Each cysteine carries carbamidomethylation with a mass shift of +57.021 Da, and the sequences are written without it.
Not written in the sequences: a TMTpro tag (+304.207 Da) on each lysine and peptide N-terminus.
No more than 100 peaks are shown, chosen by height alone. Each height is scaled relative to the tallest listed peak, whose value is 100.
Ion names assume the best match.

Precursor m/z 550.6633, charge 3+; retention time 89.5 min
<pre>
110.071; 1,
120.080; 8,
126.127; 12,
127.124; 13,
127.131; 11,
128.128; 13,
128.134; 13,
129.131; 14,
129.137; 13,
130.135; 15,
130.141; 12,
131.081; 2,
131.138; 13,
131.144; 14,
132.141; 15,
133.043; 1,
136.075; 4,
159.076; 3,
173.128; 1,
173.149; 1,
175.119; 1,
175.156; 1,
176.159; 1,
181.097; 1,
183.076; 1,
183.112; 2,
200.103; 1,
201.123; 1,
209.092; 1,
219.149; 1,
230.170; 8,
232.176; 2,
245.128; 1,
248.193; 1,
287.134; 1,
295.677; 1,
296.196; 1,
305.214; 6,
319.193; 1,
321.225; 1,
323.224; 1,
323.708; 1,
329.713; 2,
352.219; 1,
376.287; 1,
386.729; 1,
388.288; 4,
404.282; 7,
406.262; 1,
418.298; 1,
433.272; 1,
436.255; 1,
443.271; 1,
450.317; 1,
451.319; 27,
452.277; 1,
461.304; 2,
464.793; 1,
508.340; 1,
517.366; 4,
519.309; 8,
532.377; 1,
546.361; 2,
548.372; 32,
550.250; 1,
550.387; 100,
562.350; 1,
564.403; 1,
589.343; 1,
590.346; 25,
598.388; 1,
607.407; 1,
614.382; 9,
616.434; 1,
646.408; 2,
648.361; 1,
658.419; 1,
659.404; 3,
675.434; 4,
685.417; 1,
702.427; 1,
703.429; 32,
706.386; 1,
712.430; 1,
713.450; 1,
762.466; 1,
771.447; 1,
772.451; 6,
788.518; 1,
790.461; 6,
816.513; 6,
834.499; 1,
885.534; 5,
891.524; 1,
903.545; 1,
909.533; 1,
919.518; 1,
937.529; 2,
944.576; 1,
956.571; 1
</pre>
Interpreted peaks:
451.319,y1
614.382,y2
713.450,y3
404.282,b1
517.366,b2
646.408,b3
703.429,b4
790.461,b5
937.529,b6
685.417,b4-H2O
772.451,b5-H2O
919.518,b6-H2O
376.287,a1
675.434,a4
762.466,a5
909.533,a6
120.080,F immonium
136.075,Y immonium
305.214,tag ion
126.127,reporter
127.124,reporter
127.131,reporter
128.128,reporter
128.134,reporter
129.131,reporter
129.137,reporter
130.135,reporter
130.141,reporter
131.138,reporter
131.144,reporter
132.141,reporter
Peptide: VIEGSFVYK
Match confidence: confident
Explained intensity: 54% | Bond coverage: 8 of 8 | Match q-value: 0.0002 | Protein: Rab GDP dissociation inhibitor beta (Gdi2, Q61598) | Location: 104-112 | Measured neutral mass: 1648.968 Da | Residues the ladder does not order: none
Likely interfering peptide: VDALLSAQPK (3+), giving b2 519.309, y2 548.372, b3 590.346, b5 816.513, y5 834.499, b6 903.545

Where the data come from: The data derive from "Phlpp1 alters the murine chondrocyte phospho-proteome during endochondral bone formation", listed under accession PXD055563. Source species: Mus musculus. Sample details: material: chondrocytes; extract: total protein (unenriched); fraction: 03. The sample was digested using trypsin. Acquisition instrument: Orbitrap Fusion Lumos.